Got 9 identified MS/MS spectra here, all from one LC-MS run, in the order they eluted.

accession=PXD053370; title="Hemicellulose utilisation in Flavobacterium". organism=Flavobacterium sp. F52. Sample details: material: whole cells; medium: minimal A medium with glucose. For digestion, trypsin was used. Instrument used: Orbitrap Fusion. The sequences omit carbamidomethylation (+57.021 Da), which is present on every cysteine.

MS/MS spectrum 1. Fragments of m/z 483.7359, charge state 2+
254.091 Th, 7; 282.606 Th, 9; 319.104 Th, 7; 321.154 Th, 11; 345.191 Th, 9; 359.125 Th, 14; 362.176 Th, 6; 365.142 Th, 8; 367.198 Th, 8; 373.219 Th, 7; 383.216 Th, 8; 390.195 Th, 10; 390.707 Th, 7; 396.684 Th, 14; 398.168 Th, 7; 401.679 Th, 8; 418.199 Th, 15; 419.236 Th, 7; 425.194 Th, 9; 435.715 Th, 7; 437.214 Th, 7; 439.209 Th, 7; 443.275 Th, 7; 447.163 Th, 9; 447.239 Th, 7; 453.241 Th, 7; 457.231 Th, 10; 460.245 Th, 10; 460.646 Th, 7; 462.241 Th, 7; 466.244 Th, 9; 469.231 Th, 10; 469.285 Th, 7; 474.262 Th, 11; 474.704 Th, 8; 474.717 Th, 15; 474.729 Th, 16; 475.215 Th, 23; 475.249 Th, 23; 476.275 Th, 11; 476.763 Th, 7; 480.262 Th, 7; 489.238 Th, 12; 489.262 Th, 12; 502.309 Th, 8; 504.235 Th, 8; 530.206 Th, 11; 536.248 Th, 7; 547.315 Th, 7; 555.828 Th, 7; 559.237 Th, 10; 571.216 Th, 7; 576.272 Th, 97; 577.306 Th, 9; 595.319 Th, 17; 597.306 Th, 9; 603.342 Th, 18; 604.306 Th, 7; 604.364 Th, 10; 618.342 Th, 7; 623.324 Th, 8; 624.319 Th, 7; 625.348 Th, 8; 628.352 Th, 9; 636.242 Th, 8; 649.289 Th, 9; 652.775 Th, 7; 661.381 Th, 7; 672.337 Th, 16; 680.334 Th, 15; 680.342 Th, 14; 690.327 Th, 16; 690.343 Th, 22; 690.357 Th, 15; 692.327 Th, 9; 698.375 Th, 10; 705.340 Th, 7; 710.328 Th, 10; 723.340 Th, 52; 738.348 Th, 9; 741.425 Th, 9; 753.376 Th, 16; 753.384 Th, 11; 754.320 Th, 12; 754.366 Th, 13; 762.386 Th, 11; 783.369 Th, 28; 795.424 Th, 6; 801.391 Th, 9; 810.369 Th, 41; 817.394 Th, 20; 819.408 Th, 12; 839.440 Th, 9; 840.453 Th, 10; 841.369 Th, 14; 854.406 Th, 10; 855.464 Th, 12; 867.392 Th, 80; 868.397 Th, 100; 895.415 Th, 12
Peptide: VGSFSAENR
Estimated probability: 99%
Close rivals: -
Modified residues: none
Elemental formula: C40H63N13O15
Precursor mass error: +0.6 ppm
Order taken from the database: E7-R9
Labelled peaks: 418.199 (y3), 489.238 (y4), 576.272 (y5), 723.340 (y6), 362.176 (y6²⁺), 810.369 (y7), 867.392 (y8), 559.237 (y5-NH3), 705.340 (y6-H2O), 396.684 (y7-H2O²⁺), 425.194 (y8-H2O²⁺), 474.729 (p-H2O²⁺), 475.215 (p-NH3²⁺)

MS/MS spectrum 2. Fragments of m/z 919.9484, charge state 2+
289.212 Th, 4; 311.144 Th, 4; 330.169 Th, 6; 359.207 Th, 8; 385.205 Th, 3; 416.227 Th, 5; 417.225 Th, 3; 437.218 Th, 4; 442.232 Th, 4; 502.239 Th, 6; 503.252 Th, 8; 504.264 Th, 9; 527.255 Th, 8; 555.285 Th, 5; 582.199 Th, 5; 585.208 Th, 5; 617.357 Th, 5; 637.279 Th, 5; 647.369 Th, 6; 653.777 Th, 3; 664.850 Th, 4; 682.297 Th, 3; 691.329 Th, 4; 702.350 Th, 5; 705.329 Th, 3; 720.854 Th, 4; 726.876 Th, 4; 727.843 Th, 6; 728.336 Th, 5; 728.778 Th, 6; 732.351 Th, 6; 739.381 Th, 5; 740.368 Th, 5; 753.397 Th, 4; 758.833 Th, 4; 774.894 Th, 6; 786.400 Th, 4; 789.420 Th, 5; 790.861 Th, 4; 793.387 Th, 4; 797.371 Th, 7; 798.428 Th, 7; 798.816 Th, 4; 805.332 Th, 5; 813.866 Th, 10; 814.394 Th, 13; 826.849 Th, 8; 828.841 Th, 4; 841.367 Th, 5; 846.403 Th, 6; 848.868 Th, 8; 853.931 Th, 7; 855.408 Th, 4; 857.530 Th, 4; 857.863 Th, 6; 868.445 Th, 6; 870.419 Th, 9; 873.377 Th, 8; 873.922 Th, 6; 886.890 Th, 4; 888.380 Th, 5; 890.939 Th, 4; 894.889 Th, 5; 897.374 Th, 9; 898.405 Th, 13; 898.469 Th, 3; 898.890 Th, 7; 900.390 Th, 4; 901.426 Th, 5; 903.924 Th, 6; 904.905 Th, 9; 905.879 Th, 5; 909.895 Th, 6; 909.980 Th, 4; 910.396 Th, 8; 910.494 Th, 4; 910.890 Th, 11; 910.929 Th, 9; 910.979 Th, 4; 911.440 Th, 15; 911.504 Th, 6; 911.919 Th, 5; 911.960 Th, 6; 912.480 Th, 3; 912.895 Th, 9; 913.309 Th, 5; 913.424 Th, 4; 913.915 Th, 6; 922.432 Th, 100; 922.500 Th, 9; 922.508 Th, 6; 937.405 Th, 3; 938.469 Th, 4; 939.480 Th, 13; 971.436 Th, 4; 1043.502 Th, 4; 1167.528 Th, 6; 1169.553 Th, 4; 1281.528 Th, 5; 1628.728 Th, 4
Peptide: VIGDSSINDANHISGPSR
Estimated probability: 99%
Close rivals: -
Modified residues: none
Elemental formula: C75H123N25O29
Precursor mass error: -5.2 ppm
Order taken from the database: G3-D4, S5-I7, A10-N11, H12-I13, P16-R18
Labelled peaks: 359.207 (y3), 416.227 (y4), 503.252 (y5), 753.397 (y7), 938.469 (y9), 527.255 (y10²⁺), 1167.528 (y11), 727.843 (y14²⁺), 813.866 (y16²⁺), 870.419 (y17²⁺), 385.205 (b4), 786.400 (b8), 901.426 (b9), 732.351 (b15-NH3²⁺), 911.440 (p-NH3²⁺)

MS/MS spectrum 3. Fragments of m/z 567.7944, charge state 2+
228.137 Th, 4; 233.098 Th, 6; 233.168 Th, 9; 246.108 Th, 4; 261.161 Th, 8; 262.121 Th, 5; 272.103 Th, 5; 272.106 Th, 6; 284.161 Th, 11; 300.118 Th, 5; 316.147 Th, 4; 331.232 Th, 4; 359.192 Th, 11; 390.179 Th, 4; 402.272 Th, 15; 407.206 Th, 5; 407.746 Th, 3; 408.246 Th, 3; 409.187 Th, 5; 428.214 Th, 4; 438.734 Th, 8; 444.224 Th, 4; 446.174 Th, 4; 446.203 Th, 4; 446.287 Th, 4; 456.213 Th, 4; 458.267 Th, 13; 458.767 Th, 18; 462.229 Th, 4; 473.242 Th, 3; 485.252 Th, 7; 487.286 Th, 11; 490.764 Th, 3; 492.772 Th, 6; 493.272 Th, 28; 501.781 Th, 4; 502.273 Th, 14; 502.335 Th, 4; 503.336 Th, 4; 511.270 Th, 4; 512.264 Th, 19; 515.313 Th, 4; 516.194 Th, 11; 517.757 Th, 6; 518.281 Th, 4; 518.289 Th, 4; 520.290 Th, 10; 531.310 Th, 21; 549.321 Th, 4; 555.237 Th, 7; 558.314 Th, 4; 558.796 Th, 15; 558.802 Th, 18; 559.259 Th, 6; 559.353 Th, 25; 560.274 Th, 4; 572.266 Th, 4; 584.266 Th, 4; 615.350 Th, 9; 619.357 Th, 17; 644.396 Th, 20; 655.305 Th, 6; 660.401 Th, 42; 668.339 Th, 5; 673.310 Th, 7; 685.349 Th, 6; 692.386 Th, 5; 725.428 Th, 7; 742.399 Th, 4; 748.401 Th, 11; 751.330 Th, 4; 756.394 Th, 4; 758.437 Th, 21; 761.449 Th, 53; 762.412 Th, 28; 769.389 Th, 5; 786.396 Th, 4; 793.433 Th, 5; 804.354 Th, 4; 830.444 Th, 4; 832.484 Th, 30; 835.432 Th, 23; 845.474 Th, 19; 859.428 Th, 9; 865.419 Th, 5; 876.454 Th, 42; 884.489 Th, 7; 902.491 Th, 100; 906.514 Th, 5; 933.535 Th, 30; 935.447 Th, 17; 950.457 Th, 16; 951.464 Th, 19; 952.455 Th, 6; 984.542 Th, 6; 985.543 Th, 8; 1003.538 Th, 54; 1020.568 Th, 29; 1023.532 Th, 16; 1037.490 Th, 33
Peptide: MQGSSLEAIAK
Estimated probability: 95%
Close rivals: -
Modified residues: none
Elemental formula: C47H83N13O17S
Precursor mass error: -0.7 ppm
Order taken from the database: Q2-S5, I9-K11
Labelled peaks: 331.232 (y3), 402.272 (y4), 531.310 (y5), 644.396 (y6), 1003.538 (y10), 502.273 (y10²⁺), 804.354 (b8), 493.272 (y10-H2O²⁺)

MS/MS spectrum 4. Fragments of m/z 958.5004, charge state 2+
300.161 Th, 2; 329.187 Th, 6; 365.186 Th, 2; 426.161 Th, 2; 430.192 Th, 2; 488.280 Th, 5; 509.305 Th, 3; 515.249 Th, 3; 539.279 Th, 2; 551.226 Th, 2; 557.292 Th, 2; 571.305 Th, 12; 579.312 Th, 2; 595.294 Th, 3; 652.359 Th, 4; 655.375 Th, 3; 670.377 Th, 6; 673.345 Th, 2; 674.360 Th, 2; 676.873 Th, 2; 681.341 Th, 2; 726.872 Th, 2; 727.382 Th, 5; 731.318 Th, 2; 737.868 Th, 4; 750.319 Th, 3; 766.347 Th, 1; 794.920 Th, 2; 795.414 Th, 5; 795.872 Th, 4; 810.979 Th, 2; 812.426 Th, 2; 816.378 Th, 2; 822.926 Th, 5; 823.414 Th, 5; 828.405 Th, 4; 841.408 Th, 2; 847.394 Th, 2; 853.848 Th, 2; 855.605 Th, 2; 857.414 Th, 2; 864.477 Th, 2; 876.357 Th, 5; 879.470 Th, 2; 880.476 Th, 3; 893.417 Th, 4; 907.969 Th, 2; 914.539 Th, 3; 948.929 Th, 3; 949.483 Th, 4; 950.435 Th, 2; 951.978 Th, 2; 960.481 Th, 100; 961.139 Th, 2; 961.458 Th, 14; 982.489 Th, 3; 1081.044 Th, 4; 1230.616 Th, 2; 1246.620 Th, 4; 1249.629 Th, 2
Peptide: GTIGIEVPNKNPTMVSMK
Estimated probability: 99%
Close rivals: -
Modified residues: none
Elemental formula: C82H142N22O26S2
Precursor mass error: -2.3 ppm
Order taken from the database: G1-T2, P8-T13, S16-K18
Labelled peaks: 365.186 (y3), 595.294 (y5), 1246.620 (y11), 673.345 (y12²⁺), 737.868 (y13²⁺), 822.926 (y15²⁺), 879.470 (y16²⁺), 329.187 (b4), 571.305 (b6), 670.377 (b7), 726.872 (b14²⁺), 652.359 (b7-H2O), 949.483 (p-H2O²⁺)

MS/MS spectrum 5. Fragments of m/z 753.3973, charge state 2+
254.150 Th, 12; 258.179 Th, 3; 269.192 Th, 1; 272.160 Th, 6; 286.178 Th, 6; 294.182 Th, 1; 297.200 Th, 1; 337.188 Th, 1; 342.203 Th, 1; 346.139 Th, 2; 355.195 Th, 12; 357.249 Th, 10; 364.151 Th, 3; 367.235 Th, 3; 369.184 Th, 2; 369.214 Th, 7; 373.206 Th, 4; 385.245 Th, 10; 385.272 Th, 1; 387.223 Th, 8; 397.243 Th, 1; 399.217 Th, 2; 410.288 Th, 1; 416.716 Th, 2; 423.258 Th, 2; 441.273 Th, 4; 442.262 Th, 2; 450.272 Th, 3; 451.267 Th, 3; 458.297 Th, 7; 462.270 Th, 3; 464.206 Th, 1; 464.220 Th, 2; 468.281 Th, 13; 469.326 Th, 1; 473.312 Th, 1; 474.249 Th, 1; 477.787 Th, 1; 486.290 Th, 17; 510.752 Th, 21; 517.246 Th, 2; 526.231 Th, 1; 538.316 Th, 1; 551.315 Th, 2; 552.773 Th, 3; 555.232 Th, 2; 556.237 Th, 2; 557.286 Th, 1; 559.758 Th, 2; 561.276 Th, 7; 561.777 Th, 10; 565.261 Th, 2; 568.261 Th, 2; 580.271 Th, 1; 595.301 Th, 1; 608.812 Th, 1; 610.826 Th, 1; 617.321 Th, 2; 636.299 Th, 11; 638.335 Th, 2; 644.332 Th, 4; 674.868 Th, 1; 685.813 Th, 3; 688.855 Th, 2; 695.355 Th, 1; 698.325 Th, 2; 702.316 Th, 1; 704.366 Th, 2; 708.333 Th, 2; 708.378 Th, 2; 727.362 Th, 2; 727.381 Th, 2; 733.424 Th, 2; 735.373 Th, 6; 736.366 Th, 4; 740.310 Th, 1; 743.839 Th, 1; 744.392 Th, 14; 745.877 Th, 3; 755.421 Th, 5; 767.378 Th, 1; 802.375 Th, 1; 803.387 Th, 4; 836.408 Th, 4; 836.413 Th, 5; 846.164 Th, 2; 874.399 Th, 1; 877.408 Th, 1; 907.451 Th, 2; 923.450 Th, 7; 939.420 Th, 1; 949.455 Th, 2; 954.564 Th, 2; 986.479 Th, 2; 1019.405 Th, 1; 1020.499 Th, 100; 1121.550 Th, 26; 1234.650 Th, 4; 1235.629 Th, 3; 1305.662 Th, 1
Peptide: VTALTPSTVATDMAK
Estimated probability: 99%
Close rivals: -
Modified residues: none
Elemental formula: C64H112N16O23S
Precursor mass error: -0.4 ppm
Order taken from the database: V1-T2, D12-K15
Labelled peaks: 464.220 (y4), 565.261 (y5), 636.299 (y6), 735.373 (y7), 836.413 (y8), 923.450 (y9), 1020.499 (y10), 510.752 (y10²⁺), 1121.550 (y11), 561.276 (y11²⁺), 1234.650 (y12), 1305.662 (y13), 272.160 (b3), 385.245 (b4), 486.290 (b5), 552.773 (y11-NH3²⁺), 608.812 (y12-H2O²⁺), 644.332 (y13-H2O²⁺), 695.355 (y14-NH3²⁺), 254.150 (b3-H2O), 367.235 (b4-H2O), 468.281 (b5-H2O), 357.249 (a4), 458.297 (a5), 744.392 (p-H2O²⁺), 286.178 (internal TAL), 373.206 (internal TVAT), 387.223 (internal TALT), 557.286 (internal PSTVAT)

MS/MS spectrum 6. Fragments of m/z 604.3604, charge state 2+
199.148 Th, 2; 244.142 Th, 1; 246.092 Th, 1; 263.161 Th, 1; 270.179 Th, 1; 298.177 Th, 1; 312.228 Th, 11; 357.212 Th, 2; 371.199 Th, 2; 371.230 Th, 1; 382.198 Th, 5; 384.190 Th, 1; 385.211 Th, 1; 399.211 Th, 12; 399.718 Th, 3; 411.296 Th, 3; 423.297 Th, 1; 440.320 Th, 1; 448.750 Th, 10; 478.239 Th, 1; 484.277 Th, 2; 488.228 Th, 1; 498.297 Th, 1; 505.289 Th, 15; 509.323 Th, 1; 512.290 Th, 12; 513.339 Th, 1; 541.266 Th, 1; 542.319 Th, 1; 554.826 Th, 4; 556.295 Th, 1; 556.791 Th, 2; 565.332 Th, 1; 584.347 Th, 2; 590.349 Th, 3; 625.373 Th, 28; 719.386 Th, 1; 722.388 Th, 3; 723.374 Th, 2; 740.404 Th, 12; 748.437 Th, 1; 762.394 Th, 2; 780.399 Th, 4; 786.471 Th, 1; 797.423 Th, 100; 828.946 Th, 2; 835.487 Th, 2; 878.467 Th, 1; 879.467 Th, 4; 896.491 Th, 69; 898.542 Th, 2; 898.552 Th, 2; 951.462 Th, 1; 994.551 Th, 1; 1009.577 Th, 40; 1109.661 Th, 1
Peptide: VVIVGDILHSR
Estimated probability: 99%
Close rivals: -
Modified residues: none
Elemental formula: C54H94N16O15
Precursor mass error: -1.8 ppm
Order taken from the database: H9-R11
Labelled peaks: 399.211 (y3), 512.290 (y4), 625.373 (y5), 740.404 (y6), 797.423 (y7), 896.491 (y8), 448.750 (y8²⁺), 1009.577 (y9), 505.289 (y9²⁺), 554.826 (y10²⁺), 312.228 (b3), 411.296 (b4), 244.142 (y2-H2O), 722.388 (y6-H2O), 723.374 (y6-NH3), 780.399 (y7-NH3), 879.467 (y8-NH3), 565.332 (b6-H2O), 270.179 (internal IVG)

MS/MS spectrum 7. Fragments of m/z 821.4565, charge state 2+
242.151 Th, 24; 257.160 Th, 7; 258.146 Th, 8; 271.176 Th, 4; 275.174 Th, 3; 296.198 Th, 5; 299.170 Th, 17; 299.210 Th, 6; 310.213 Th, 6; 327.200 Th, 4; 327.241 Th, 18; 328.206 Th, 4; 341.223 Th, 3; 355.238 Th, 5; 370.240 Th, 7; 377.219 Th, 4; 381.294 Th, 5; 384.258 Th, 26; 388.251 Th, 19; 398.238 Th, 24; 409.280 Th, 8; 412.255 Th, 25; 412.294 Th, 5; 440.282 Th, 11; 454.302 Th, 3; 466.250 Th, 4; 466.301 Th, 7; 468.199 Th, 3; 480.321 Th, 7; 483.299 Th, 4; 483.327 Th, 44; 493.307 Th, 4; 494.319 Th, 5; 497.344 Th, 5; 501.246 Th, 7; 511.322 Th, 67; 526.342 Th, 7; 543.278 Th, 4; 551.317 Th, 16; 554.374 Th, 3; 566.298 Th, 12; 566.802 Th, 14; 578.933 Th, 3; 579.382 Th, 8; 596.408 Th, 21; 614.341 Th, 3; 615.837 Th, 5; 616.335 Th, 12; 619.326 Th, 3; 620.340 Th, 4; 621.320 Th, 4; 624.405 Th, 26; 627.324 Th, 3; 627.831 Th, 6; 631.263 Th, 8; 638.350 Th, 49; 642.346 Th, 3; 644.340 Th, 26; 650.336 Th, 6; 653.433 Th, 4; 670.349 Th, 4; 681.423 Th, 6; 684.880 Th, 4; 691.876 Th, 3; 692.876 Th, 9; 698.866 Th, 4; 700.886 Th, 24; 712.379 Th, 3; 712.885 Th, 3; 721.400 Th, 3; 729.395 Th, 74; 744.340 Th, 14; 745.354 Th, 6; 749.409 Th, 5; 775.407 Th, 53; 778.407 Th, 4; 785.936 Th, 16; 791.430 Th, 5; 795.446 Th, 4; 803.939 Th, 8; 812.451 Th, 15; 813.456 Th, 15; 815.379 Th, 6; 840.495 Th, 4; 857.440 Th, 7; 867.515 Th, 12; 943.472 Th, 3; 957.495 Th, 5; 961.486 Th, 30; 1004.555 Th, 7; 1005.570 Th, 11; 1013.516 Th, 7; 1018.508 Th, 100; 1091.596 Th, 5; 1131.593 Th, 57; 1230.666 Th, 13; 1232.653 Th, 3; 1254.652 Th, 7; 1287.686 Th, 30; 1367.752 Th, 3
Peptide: ALGLGVLGWHSYLQK
Estimated probability: 99%
Close rivals: -
Modified residues: none
Elemental formula: C78H120N20O19
Precursor mass error: -3.3 ppm
Order taken from the database: Q14-K15
Labelled peaks: 275.174 (y2), 388.251 (y3), 551.317 (y4), 638.350 (y5), 775.407 (y6), 961.486 (y7), 1018.508 (y8), 1131.593 (y9), 566.298 (y9²⁺), 1230.666 (y10), 615.837 (y10²⁺), 1287.686 (y11), 644.340 (y11²⁺), 700.886 (y12²⁺), 729.395 (y13²⁺), 785.936 (y14²⁺), 242.151 (b3), 355.238 (b4), 412.255 (b5), 511.322 (b6), 624.405 (b7), 681.423 (b8), 867.515 (b9), 1004.555 (b10), 1091.596 (b11), 1254.652 (b12), 627.831 (b12²⁺), 1367.752 (b13), 257.160 (y2-H2O), 258.146 (y2-NH3), 620.340 (y5-H2O), 621.320 (y5-NH3), 943.472 (y7-H2O), 501.246 (y8-NH3²⁺), 691.876 (y12-H2O²⁺), 493.307 (b6-H2O), 327.241 (a4), 384.258 (a5), 483.327 (a6), 596.408 (a7), 653.433 (a8), 812.451 (p-H2O²⁺), 327.200 (internal GLGV), 468.199 (internal GWHS), 566.802 (y9²⁺+i)

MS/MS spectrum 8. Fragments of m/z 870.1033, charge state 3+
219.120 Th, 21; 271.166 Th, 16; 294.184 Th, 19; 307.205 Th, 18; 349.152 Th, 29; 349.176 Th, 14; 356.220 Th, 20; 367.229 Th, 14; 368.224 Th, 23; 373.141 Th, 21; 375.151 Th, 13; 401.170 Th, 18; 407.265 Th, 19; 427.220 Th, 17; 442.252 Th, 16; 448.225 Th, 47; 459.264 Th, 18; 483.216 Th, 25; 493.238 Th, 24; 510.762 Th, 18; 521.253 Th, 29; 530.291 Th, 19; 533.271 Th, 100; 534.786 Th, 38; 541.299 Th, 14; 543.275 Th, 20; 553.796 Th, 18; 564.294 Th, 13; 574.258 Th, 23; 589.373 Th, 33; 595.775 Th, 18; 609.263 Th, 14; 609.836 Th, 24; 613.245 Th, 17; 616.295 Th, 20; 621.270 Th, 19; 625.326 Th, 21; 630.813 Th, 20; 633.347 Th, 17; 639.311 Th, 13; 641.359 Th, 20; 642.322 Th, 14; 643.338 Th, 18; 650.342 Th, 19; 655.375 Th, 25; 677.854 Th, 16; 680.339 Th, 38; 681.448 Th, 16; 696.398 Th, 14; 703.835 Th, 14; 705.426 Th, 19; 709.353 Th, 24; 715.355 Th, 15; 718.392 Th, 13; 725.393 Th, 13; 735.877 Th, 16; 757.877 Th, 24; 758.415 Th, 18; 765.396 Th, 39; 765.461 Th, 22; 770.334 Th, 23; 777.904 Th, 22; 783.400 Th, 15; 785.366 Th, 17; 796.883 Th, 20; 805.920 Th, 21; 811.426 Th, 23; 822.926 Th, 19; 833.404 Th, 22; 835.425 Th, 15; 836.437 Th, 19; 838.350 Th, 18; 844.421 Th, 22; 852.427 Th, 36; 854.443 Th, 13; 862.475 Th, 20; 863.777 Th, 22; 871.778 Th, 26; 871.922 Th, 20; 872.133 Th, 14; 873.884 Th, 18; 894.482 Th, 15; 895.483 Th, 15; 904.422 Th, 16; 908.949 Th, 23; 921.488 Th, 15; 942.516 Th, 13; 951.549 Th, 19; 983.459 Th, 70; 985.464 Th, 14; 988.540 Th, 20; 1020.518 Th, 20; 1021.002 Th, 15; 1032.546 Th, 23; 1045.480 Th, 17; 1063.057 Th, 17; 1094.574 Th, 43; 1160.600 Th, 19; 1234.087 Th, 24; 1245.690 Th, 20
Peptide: GYQALFLQGGASTAFLM[Oxidation]APYNLMK
Estimated probability: 90%
Close rivals: -
Modified residues: oxidation on M17
Elemental formula: C120H182N28O33S2
Precursor mass error: +0.6 ppm
Protein: Phosphoserine aminotransferase (serC, A0A444VUA8)
Position in protein: 66-89
Order taken from the database: G1-Q3, A4-L5, L7-Q8, G9-L16, P19-K24
Labelled peaks: 765.396 (y6), 836.437 (y7), 983.459 (y8), 844.421 (y16²⁺), 349.152 (b3), 533.271 (b5), 680.339 (b6), 921.488 (b8)

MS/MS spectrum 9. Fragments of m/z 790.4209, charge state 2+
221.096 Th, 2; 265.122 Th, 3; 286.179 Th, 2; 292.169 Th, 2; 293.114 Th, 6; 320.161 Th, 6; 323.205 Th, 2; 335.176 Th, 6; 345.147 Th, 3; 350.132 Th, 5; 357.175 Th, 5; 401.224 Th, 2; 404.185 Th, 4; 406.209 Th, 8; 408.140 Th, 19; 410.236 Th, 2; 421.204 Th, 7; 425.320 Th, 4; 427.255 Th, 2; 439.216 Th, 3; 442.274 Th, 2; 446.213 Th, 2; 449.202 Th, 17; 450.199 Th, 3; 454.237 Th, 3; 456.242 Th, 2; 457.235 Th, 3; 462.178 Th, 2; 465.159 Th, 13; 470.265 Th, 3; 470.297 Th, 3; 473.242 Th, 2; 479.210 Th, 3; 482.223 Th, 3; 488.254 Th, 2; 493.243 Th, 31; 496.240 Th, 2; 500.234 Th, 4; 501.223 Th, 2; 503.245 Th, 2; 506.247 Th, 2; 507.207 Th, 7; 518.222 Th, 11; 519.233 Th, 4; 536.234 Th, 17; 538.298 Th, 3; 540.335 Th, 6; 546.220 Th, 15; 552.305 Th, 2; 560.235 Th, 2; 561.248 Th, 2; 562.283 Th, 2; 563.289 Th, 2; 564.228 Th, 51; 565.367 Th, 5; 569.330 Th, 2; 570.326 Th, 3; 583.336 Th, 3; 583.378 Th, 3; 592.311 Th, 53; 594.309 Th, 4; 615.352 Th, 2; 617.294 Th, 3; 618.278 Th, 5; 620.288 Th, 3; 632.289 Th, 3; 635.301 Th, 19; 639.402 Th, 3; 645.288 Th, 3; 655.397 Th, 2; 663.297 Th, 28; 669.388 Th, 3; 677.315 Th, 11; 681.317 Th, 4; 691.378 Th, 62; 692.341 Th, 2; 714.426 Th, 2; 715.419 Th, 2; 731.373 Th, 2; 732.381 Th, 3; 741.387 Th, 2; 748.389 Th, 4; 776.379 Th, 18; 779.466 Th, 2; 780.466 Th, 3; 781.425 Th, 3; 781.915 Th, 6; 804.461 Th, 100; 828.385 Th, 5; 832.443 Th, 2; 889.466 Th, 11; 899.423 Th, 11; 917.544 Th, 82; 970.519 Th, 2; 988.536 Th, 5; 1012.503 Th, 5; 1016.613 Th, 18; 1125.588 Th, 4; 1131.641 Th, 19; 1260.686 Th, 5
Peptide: VGYEDVILVVSAMGK
Estimated probability: 99%
Close rivals: -
Modified residues: none
Elemental formula: C71H118N16O22S
Precursor mass error: -3.5 ppm
Order taken from the database: V1-Y3, M13-K15
Labelled peaks: 335.176 (y3), 406.209 (y4), 493.243 (y5), 592.311 (y6), 691.378 (y7), 804.461 (y8), 917.544 (y9), 1016.613 (y10), 1131.641 (y11), 1260.686 (y12), 320.161 (b3), 449.202 (b4), 564.228 (b5), 663.297 (b6), 776.379 (b7), 889.466 (b8), 988.536 (b9), 732.381 (y14-NH3²⁺), 546.220 (b5-H2O), 645.288 (b6-H2O), 970.519 (b9-H2O), 421.204 (a4), 536.234 (a5), 635.301 (a6), 748.389 (a7), 781.915 (p-NH3²⁺), 293.114 (internal YE), 350.132 (internal GYE), 408.140 (internal YED), 465.159 (internal GYED), 507.207 (internal YEDV)
Probably co-isolated: VAGEVLLAFETEFR (2+), giving 357.175 (b4), 456.242 (b5), 569.330 (b6), 681.317 (y5), 828.385 (y6), 899.423 (y7), 1012.503 (y8), 1125.588 (y9)